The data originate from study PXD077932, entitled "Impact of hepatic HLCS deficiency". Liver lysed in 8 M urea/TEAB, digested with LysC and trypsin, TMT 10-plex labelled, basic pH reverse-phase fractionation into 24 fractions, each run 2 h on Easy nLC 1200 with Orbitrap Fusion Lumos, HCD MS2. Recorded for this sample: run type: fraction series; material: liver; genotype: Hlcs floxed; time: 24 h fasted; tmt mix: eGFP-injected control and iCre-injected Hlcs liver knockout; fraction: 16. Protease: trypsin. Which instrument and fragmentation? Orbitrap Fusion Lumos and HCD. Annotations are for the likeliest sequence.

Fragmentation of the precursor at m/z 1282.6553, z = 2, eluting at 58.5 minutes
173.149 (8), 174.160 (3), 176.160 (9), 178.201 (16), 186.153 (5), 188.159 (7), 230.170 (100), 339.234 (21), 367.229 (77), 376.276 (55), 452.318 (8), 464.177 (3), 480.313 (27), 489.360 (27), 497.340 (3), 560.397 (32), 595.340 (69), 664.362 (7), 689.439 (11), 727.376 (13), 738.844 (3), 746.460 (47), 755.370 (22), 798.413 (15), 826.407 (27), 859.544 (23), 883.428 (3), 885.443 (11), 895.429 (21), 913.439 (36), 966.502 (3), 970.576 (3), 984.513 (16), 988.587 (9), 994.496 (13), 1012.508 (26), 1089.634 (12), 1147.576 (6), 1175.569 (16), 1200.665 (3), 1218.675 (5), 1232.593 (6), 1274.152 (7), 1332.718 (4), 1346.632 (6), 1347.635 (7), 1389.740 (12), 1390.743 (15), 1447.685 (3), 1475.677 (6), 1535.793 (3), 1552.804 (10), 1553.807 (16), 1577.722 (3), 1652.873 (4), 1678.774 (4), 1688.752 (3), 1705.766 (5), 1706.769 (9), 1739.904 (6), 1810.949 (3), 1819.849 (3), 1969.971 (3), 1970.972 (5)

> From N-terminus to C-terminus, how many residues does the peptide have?
19 amino acid residues.

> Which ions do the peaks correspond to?
tag ion at 230.170 | a1 at 339.234 | b1 at 367.229 | y1 at 376.276 | a2 at 452.318 | int YGNE at 464.177 | b2 at 480.313 | y2 at 489.360 | y3 at 560.397 | b3 at 595.340 | y4 at 689.439 | a4 at 727.376 | y5 at 746.460 | b4 at 755.370 | a5 at 798.413 | b5 at 826.407 | y6 at 859.544 | a6 at 885.443 | b6-H2O at 895.429 | b6 at 913.439 | y7-H2O at 970.576 | a7 at 984.513 | y7 at 988.587 | b7-H2O at 994.496 | b7 at 1012.508 | y8 at 1089.634 | a8 at 1147.576 | b8 at 1175.569 | y9-H2O at 1200.665 | y9 at 1218.675 | b9 at 1232.593 | parent-NH3(2+) at 1274.152 | y10 at 1332.718 | b10 at 1346.632 | b10 iso1 at 1347.635 | y11 at 1389.740 | y11 iso1 at 1390.743 | a11 at 1447.685 | b11 at 1475.677 | y12 at 1552.804 | y12 iso1 at 1553.807 | b13-NH3 at 1688.752 | b13 at 1705.766 | b13 iso1 at 1706.769 | y16 at 1969.971 | y16 iso1 at 1970.972

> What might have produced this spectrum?
  [TMT6plex]-HIDC[Carbamidomethyl]ASVYGNETEIGEALK[TMT6plex] [0.99]

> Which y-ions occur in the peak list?
y1, y2, y3, y4, y5, y6, y7, y8, y9, y10, y11, y12 and y16.

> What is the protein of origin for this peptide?
Aldo-keto reductase family 1 member A1 (Akr1a1, Q9JII6), residues 43 to 61 (shared; other genes: 1).

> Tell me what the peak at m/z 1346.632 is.
That peak, m/z 1346.632, is b10: the first 10 residues (HIDCASVYGN), charge 1+.

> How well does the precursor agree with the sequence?
Referenced to the computed m/z of 1282.6570, the error is -1.3 ppm.